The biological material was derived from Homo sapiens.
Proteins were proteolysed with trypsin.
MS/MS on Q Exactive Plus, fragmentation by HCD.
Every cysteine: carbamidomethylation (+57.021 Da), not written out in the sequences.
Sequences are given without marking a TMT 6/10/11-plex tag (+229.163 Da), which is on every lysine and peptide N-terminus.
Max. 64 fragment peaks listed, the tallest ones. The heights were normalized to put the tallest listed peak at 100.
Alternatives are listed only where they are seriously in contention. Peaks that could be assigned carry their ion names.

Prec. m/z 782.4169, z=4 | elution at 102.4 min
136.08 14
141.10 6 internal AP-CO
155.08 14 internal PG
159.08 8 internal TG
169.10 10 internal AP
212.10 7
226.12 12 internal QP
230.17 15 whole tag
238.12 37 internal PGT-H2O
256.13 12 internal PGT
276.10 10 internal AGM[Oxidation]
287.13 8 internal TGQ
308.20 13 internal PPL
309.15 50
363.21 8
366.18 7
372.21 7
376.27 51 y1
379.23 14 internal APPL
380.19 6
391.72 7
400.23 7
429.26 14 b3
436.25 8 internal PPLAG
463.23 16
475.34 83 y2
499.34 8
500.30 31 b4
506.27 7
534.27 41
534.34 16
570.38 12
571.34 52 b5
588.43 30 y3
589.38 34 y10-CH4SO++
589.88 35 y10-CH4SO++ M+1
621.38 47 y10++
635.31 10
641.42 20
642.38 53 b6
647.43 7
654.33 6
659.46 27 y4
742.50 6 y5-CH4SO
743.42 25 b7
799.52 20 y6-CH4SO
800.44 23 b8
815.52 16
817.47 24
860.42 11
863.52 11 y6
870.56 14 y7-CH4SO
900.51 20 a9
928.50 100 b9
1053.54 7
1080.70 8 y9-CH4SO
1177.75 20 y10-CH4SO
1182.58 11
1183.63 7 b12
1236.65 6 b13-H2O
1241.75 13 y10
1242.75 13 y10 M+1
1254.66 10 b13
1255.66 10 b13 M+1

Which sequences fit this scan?
GAAAAATGQPGTAPAGT[Phospho]PGAPPLAGM[Oxidation]AIVK
Match confidence: 98%
Competing matches: n/a